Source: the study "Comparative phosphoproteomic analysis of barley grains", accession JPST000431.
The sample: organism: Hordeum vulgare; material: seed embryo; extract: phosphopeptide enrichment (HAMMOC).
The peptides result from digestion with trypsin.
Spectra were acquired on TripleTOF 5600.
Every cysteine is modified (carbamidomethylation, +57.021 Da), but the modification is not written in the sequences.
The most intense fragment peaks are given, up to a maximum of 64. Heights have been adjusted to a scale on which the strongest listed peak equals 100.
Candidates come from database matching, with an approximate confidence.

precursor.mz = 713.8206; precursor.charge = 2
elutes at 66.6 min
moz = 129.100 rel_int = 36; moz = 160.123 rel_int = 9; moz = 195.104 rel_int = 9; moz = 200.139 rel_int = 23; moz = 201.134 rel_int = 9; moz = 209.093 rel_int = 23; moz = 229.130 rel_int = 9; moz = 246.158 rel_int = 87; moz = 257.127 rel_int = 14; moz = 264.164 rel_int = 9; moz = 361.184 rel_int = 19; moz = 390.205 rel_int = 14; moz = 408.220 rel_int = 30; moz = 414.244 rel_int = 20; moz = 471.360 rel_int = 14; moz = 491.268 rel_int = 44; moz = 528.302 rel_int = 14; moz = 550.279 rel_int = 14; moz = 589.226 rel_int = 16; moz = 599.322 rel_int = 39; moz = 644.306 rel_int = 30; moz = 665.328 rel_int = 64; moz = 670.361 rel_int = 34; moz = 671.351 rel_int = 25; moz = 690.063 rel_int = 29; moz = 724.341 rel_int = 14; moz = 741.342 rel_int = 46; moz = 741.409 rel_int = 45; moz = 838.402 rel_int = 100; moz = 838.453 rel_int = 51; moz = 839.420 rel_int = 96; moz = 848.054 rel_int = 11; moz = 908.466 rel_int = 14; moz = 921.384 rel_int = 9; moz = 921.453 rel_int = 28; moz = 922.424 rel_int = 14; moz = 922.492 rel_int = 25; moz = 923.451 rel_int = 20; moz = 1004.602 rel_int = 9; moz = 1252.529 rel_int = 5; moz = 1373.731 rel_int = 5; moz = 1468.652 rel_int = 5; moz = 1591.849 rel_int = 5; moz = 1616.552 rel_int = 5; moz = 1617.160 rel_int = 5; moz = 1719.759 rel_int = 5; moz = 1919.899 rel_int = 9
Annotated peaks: 209.09 b2, 229.13 y2-NH3, 246.16 y2, 361.18 y3, 408.22 b4, 491.27 b5-H3PO4, 644.31 y6, 741.34 y7, 838.40 y8, 921.45 y9-H3PO4, 1252.53 b12
Peptide: [Gln->pyro-Glu]-QPAKT[Phospho]PPPADDAR
Conf.: almost certain, 99%
Modifications: cyclisation to pyroglutamate on the N-terminus and phosphorylation on T5 | Chemical formula: C58H92N17O23P | Calculated mass: 1425.6290 Da | Bond coverage: 8 of 12 | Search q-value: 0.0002 | Measured neutral mass: 1425.627 Da | Stretches of unproven order: Q1-P2, A3-K4, P8-D10